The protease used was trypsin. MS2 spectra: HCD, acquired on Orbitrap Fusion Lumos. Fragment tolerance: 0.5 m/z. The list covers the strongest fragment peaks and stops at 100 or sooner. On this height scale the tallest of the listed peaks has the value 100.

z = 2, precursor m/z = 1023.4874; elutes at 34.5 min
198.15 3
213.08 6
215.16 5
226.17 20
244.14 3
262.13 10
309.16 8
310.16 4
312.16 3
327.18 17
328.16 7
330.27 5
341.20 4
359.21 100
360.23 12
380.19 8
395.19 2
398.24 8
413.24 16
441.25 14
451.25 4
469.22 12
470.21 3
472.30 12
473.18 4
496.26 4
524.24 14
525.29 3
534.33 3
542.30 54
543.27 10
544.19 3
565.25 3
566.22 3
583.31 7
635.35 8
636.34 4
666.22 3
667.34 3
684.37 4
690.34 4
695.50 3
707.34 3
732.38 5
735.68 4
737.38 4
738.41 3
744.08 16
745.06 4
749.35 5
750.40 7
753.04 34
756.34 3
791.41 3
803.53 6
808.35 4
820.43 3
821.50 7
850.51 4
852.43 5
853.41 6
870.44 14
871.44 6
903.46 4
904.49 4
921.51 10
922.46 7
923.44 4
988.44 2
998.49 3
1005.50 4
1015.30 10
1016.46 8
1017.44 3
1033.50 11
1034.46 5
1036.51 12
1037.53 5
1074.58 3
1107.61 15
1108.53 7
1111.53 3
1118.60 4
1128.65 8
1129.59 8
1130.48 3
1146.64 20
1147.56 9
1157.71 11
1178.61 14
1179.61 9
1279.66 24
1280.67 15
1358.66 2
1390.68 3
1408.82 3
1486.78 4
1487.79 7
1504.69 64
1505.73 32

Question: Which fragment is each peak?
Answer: 262.13 is y2, 359.21 is y3, 472.30 is y4, 635.35 is y5, 821.50 is y7, 1036.51 is y9, 1107.61 is y10, 1178.61 is y11, 1279.66 is y12, 1504.69 is y14, 753.04 is y14++, 213.08 is b2, 328.16 is b3, 441.25 is b4, 542.30 is b5, 244.14 is y2-H2O, 341.20 is y3-H2O, 732.38 is y6-H2O, 904.49 is y8-H2O, 1390.68 is y13-NH3, 1486.78 is y14-H2O, 1487.79 is y14-NH3, 744.08 is y14-H2O++, 524.24 is b5-H2O, 749.35 is b7-H2O, 850.51 is b8-H2O, 921.51 is b9-H2O, 413.24 is a4, 1015.30 is prec-NH3++, 360.23 is y3 isotope, 473.18 is y4 isotope, 543.27 is b5 isotope, 636.34 is y5 isotope, 1037.53 is y9 isotope, 1108.53 is y10 isotope, 1179.61 is y11 isotope, 1280.67 is y12 isotope, 1505.73 is y14 isotope

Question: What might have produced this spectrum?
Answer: (pyro)-QTDLTPQTAANTADYIPDK - 0.99

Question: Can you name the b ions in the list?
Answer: b2, b3, b4 and b5.